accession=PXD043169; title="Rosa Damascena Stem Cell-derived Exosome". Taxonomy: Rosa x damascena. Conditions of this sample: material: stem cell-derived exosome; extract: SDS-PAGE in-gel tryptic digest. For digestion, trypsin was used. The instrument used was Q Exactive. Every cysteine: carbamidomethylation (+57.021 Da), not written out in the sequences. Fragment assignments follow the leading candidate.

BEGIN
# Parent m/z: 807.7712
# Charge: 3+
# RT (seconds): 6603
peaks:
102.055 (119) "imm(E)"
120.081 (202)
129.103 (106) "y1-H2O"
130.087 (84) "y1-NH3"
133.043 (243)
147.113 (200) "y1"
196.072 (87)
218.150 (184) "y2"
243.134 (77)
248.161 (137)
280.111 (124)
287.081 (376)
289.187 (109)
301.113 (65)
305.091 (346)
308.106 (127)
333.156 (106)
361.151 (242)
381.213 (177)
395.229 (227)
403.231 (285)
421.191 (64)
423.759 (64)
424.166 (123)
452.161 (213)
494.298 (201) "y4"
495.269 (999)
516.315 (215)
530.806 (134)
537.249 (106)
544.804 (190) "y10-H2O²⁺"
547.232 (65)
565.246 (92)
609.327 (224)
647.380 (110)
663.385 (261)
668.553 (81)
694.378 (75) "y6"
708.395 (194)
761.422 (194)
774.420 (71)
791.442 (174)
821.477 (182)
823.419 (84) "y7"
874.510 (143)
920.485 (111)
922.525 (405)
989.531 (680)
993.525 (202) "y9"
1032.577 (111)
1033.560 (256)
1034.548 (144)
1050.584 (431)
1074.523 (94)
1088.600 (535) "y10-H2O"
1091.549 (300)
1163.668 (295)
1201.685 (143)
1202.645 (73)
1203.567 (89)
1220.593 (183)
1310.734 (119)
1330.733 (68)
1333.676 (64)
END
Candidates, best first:
1. QVATELLSGISESLGLEAEYIAK (80%)